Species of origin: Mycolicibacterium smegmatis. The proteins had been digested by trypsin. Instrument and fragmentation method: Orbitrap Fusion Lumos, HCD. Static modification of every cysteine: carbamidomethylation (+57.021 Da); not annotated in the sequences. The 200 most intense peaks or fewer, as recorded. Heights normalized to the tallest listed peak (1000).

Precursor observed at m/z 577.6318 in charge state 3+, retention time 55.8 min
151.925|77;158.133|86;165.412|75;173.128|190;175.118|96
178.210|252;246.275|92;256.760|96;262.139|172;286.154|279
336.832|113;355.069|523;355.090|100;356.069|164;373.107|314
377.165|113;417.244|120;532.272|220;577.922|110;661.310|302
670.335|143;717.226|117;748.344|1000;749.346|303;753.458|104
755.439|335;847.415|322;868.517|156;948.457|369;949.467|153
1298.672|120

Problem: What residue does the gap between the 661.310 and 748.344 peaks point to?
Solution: The difference is 87.034, which corresponds to serine (S), residue mass 87.032.

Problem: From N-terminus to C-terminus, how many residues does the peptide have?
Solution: Peptide length = 15 residues.

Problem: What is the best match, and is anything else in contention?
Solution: QVIDDVITVSEDEIR (99%)

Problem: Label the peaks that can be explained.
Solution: 175.12 [y1], 417.24 [y3], 532.27 [y4], 661.31 [y5], 670.34 [b6], 748.34 [y6], 749.35 [y6 iso1], 847.42 [y7], 948.46 [y8], 949.47 [y8 iso1]

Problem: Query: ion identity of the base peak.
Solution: Ion: y6. m/z: 748.344. Corresponds to the last 6 residues (SEDEIR), charge 1+.

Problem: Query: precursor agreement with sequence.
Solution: theoretical_mz=577.6317; error=+0.1 ppm.

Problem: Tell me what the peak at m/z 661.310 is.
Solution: The annotation at m/z 661.310 is y5, which stands for the last 5 residues (EDEIR), charge 1+.